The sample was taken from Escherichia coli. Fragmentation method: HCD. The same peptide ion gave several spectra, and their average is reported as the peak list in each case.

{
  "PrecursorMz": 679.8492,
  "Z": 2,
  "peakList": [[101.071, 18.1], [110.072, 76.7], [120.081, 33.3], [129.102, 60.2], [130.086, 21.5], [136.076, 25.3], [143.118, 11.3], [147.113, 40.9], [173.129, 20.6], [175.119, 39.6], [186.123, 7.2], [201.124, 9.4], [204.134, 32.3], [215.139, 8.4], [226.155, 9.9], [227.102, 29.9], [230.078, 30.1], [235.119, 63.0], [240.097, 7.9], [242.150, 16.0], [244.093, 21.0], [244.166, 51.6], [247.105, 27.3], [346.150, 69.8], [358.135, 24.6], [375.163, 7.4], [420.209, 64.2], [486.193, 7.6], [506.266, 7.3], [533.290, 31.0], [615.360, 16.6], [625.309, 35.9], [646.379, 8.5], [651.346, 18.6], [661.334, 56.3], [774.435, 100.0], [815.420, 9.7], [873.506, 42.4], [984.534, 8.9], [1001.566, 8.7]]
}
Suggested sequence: GGDQQVGALISEGK
Certainty: secure, 99%
Close rivals: n/a
Mods: none; Molecular formula: C56H95N17O22; Cleavages seen: 10 of 13; Source protein: Methylglyoxal synthase (mgsA, P0A731); Residues: 69-82; Order taken from the database: G2-D3, G7-A8, S11-E12
Explained peaks: 101.071 = imm. Q, 129.102 = y1-H2O+, 130.086 = y1-NH3+, 147.113 = y1+, 186.123 = y2-H2O+, 204.134 = y2+, 230.078 = b3+, 242.150 = int(GAL), 358.135 = b4+, 420.209 = y4+, 486.193 = b5+, 533.290 = y5+, 646.379 = y6+, 651.346 = y13++, 774.435 = y8+, 873.506 = y9+, 984.534 = y10-NH3+, 1001.566 = y10+